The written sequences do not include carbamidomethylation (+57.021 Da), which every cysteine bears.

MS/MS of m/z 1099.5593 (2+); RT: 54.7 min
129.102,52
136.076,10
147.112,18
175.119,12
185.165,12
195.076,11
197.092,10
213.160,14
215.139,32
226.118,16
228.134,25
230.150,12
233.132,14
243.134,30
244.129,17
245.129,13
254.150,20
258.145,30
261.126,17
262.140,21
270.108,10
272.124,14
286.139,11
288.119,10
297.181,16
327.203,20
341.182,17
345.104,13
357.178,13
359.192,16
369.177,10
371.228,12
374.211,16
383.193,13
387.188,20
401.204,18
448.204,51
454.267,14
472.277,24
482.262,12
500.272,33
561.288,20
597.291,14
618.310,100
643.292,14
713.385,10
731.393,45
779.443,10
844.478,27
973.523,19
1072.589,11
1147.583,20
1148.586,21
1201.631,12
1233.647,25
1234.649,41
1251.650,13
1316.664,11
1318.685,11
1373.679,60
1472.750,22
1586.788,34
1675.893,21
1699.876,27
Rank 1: ASIITSSDYIGPIMTLCLDK (60%)
Observed mass: 2197.104 Da
Ions assigned: y1 147.112, y2 262.140, y10 1147.583, b13 1318.685, y1-H2O 129.102, y2-H2O 244.129, b3-H2O 254.150, immonium Y 136.076, y10 isotope 1148.586

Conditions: The sample was obtained from Prevotella intermedia ATCC 25611 = DSM 20706. Experimental condition: strain: ATCC 25611; medium: brain-heart infusion and tryptic soy broth with hemin, vitamin K and cysteine; time: 24 h growth. Digestion was done with trypsin. Instrument for these spectra: Orbitrap Fusion Lumos.